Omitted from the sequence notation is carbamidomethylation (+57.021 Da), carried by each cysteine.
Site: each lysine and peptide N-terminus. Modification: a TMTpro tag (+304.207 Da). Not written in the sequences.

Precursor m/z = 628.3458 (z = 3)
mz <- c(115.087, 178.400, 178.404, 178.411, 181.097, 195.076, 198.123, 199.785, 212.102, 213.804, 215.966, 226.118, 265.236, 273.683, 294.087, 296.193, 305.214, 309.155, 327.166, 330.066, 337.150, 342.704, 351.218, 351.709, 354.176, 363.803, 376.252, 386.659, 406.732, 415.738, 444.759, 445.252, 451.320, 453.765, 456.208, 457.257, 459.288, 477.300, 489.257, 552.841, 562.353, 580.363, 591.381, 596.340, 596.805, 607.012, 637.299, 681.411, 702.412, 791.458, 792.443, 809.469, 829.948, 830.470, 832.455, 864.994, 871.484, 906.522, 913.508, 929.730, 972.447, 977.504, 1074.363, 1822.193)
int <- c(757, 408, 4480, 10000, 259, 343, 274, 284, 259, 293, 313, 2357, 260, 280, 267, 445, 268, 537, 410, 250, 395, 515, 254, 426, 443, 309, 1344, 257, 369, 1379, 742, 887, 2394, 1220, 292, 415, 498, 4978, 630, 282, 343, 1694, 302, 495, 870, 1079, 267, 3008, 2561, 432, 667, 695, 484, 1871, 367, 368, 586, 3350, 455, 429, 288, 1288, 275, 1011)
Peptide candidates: {"ATPQQM[Oxidation]PQTEK": 0.99}
Modified residues: oxidation on M6
Monoisotopic mass: 1882.0115 Da
Precursor error: +2.1 ppm
Intensity explained: 53%
Precursor neutral mass: 1882.016 Da
Peptide ends: one end was not made by the enzyme
Order taken from the database: P3-Q4
Annotation: int PQ-CO 198.12, int PQ 226.12, whole tag 305.21, int TPQ-H2O 309.16, int TPQ 327.17, int PQQ 354.18, b(1)+ 376.25, y(5)-H2O++ 444.76, y(5)-NH3++ 445.25, y(1)+ 451.32, y(5)++ 453.77, int PQTE 456.21, b(2)-H2O+ 459.29, b(2)+ 477.30, y(2)-H2O+ 562.35, y(2)+ 580.36, precursor-CH4SO+++ 607.01, y(3)+ 681.41, b(4)+ 702.41, y(4)-H2O+ 791.46, y(4)-NH3+ 792.44, y(4)+ 809.47, b(5)+ 830.47, y(5)+ 906.52, b(6)-CH4SO+ 913.51, b(6)+ 977.50

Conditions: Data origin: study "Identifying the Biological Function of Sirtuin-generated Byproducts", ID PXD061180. The sample is from Homo sapiens. The sample: strain: HCT116; material: cell lysate; extract: soluble fraction after 48-58 °C heat gradient; multiplexed treatments: water control, O-acetyl-ADP-ribose, ADP-ribose, nicotinamide, NAD, AMP (1 mM each). For digestion, trypsin was used. Tandem mass spectra were obtained on Orbitrap Fusion Lumos by means of HCD fragmentation.